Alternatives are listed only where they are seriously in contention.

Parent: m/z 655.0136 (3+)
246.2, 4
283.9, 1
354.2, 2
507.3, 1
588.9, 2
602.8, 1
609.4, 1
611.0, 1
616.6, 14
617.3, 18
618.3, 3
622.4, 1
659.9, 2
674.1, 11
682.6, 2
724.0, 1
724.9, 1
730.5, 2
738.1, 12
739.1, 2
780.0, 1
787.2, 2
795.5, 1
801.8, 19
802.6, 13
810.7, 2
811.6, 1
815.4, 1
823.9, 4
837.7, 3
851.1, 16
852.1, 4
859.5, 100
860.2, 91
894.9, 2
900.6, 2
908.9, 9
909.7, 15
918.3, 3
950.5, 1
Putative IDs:
- DRIRQGWTYGIQQDVK (99%)
PTMs: none; Elemental formula: C86H135N27O26; Theoretical neutral mass: 1962.0072 Da; Error: +6.0 ppm; Bonds covered: 5 of 15; Species: Mus musculus; Observed mass: 1962.019 Da
Fragment assignments: 246.2 -> y2, 617.3 -> y5, 618.3 -> y5 iso1, 674.1 -> b11²⁺, 738.1 -> b12²⁺, 801.8 -> b13²⁺, 859.5 -> b14²⁺, 908.9 -> b15²⁺

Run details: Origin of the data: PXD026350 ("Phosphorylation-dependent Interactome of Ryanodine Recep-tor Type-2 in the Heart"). organism=Mus musculus. The protein sample was treated with trypsin for digestion. Note that the data were acquired on LTQ Orbitrap Discovery with CID fragmentation. Expect fragment mass errors of up to 0.5 m/z.